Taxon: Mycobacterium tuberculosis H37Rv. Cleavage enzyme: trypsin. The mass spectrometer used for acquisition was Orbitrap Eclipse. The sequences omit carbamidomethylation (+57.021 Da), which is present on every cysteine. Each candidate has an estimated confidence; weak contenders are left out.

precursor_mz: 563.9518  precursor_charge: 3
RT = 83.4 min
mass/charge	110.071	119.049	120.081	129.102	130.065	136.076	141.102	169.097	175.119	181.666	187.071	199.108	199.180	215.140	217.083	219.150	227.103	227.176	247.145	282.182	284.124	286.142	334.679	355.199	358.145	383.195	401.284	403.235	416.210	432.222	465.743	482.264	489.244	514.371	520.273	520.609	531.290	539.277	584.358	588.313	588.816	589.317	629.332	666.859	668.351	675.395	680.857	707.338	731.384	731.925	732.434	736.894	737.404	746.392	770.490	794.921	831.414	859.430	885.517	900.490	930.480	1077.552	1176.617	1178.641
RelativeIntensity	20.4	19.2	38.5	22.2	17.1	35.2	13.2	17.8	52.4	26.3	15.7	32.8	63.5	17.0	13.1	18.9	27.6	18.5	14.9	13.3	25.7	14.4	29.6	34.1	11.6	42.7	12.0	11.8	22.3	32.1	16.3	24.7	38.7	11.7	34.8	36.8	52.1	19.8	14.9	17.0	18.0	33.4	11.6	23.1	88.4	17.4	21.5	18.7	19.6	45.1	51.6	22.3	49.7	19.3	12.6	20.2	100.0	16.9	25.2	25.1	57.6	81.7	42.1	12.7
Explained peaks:
| m/z | ion |
|---|---|
| 110.071 | imm. H |
| 120.081 | imm. F |
| 136.076 | imm. Y |
| 175.119 | y1+ |
| 187.071 | internal EG |
| 199.108 | internal PE-CO |
| 219.150 | internal VF-CO |
| 227.103 | internal PE |
| 247.145 | internal VF |
| 284.124 | internal PEG |
| 286.142 | internal EGV |
| 334.679 | y5++ |
| 358.145 | b3+ |
| 383.195 | internal PEGV |
| 403.235 | internal GVVF |
| 416.210 | y6++ |
| 432.222 | y3+ |
| 465.743 | y7++ |
| 482.264 | internal PEGVV |
| 520.273 | y13+++ |
| 520.609 | y13+++ 13C |
| 531.290 | y4+ |
| 539.277 | y8++ |
| 588.816 | y9++ |
| 629.332 | internal PEGVVF |
| 666.859 | y11++ |
| 668.351 | y5+ |
| 731.384 | y12++ |
| 831.414 | y6+ |
| 859.430 | b8+ |
| 930.480 | y7+ |
| 1077.552 | y8+ |
| 1176.617 | y9+ |
Putative peptide: MPEGVVFVYHVQER
Confidence: almost certain
Close rivals: none in contention
Calculated mass: 1688.8345 Da | Mass error: -0.5 ppm | Organism: Mycobacterium tuberculosis | Observed mass: 1688.834 Da